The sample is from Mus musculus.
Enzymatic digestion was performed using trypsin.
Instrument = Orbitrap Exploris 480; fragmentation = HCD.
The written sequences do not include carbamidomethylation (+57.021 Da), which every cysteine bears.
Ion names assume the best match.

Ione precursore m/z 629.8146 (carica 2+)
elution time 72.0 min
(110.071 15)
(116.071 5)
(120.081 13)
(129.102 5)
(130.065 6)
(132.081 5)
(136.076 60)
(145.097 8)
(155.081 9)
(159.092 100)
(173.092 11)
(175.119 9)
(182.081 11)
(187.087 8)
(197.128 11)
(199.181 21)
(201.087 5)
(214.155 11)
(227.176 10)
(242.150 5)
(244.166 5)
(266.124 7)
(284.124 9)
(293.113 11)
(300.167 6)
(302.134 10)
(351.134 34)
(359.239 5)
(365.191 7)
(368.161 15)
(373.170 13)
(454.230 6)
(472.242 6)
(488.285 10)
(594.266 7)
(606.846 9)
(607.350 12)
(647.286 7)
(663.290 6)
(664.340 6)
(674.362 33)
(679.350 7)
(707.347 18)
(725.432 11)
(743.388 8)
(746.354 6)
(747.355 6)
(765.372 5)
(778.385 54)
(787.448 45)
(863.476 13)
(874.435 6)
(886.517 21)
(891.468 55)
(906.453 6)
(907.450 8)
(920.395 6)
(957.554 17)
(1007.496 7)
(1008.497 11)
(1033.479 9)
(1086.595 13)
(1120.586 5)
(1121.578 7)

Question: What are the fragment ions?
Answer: 182.081 y1; 368.161 y2; 365.191 b3; 594.266 b6; 707.347 b7; 778.385 b8; 891.468 b9; 874.435 b9-NH3; 679.350 a7; 863.476 a9; 242.150 int GIA; 110.071 imm(H); 136.076 imm(Y); 159.092 imm(W)

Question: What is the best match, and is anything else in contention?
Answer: NLHGDGIALWY (prob. 95%)